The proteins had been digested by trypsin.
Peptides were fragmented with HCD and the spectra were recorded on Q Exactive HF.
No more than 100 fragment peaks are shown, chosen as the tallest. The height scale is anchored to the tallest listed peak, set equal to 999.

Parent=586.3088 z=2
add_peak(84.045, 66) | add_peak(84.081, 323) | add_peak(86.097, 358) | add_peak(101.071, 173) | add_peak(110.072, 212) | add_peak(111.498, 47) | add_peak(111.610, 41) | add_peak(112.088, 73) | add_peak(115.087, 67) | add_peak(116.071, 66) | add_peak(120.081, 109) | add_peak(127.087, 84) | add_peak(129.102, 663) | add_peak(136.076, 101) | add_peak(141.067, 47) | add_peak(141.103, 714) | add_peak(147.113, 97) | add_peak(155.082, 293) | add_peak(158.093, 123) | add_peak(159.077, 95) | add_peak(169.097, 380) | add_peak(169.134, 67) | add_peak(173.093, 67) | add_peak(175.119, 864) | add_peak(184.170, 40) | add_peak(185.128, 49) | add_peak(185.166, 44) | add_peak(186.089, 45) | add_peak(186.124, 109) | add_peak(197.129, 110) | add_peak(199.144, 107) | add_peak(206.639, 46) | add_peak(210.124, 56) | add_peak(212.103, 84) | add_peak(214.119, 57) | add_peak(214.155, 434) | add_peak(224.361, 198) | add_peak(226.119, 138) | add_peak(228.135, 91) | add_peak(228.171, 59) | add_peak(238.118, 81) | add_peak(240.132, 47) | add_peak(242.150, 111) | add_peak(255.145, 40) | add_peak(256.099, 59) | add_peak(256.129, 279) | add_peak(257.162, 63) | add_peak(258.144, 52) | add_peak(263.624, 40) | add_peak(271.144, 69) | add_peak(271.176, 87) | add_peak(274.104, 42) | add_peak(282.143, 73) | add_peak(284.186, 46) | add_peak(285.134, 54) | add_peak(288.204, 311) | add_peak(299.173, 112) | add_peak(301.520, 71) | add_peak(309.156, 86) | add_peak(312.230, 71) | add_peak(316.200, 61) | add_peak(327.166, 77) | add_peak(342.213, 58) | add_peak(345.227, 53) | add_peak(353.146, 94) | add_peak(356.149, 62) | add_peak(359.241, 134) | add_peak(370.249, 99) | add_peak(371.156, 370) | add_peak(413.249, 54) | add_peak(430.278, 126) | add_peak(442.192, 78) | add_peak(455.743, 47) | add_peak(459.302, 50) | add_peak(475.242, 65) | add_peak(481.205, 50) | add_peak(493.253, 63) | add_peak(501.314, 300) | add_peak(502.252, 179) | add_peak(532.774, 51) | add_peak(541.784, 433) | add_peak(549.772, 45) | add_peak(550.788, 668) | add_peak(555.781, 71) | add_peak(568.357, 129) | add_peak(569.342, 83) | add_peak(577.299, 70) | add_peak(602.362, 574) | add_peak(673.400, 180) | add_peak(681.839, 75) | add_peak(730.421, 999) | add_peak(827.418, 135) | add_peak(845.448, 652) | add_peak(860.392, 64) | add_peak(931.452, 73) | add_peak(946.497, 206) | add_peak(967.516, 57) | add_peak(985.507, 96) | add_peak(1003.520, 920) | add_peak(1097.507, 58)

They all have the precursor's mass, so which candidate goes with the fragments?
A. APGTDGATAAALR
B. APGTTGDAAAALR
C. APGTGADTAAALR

Candidate A.

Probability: 99%
Fragment assignments: immonium L/I (86.10), immonium R-NH3 (112.09), int PG-CO (127.09), int GT-H2O (141.07), a2 (141.10), int PG (155.08), y1-NH3 (158.09), int GT (159.08), b2 (169.10), int AT (173.09), y1 (175.12), int AL (185.13), int AAA (214.12), b3 (226.12), int PGT-H2O (238.12), int PGT (256.13), y2-NH3 (271.18), int GTD (274.10), y2 (288.20), a4 (299.17), b4-H2O (309.16), b4 (327.17), y3-NH3 (342.21), y3 (359.24), int PGTD (371.16), y4-NH3 (413.25), y4 (430.28), b5 (442.19), b6-H2O (481.21), y11-H2O²⁺ (493.25), y5 (501.31), y12-H2O²⁺ (541.78), y12²⁺ (550.79), p-H2O²⁺ (577.30), y6 (602.36), y7 (673.40), y8 (730.42), y9 (845.45), y10 (946.50), y11-H2O (985.51), y11 (1003.52)